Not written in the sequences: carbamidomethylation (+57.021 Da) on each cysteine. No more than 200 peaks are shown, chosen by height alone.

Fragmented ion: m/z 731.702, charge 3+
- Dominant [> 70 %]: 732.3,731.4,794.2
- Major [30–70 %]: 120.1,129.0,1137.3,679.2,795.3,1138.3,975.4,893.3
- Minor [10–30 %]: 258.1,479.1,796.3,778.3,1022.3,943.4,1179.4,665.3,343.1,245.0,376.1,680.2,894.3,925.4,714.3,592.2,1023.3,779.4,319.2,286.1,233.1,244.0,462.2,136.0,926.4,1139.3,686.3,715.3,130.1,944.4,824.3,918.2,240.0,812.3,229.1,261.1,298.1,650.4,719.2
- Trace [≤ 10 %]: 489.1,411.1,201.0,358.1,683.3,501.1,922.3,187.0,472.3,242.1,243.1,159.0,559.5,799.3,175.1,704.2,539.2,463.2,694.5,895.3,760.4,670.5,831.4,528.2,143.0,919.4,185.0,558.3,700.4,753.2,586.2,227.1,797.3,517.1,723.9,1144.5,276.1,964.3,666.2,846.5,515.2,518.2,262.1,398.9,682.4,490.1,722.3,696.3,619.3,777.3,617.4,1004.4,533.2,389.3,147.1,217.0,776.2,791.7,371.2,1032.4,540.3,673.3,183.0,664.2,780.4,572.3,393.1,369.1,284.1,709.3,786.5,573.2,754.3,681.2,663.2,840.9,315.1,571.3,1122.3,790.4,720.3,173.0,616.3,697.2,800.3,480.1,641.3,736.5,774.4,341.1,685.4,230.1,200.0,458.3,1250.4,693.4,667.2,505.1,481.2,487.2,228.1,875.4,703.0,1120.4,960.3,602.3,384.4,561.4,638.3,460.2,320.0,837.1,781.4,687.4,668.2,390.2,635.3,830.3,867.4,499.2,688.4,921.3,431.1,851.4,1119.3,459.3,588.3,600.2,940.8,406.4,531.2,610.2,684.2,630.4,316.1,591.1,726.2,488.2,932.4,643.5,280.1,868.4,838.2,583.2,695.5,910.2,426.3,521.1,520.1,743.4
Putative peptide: EQKPSIIFIDEVDSLCGSR
Confidence: confident
Modified residues: only the fixed ones; Elemental formula: C94H153N25O33S; Intensity explained: 28%; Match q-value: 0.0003; Measured neutral mass: 2192.084 Da; Order not fixed by the main ion series: E1-Q2, K3-S5, I7-F8, C16-G17
Fragment assignments: 175.1 (y1); 262.1 (y2); 479.1 (y4); 592.2 (y5); 679.2 (y6); 794.2 (y7); 893.3 (y8); 1022.3 (y9); 1137.3 (y10); 1250.4 (y11); 812.3 (y14^2); 258.1 (b2); 683.3 (b6); 943.4 (b8); 586.2 (b10^2); 700.4 (b12^2); 665.3 (b6-18); 778.3 (b7-18); 925.4 (b8-18); 358.1 (a3); 240.0 (b2-18 or y4^2); 120.1 (imm(F)); 480.1 (y4+i); 666.2 (b6-18+i); 680.2 (y6+i); 795.3 (y7+i); 894.3 (y8+i); 944.4 (b8+i); 1023.3 (y9+i); 1138.3 (y10+i)

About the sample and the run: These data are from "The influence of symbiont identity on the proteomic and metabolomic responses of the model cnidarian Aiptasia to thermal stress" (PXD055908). The specimen is from Exaiptasia diaphana. The sample: material: host tissue fraction (symbionts removed). Protease for the digest: trypsin. Which instrument and fragmentation? Orbitrap Fusion Lumos and HCD. Expect fragment mass errors of up to 0.5 m/z.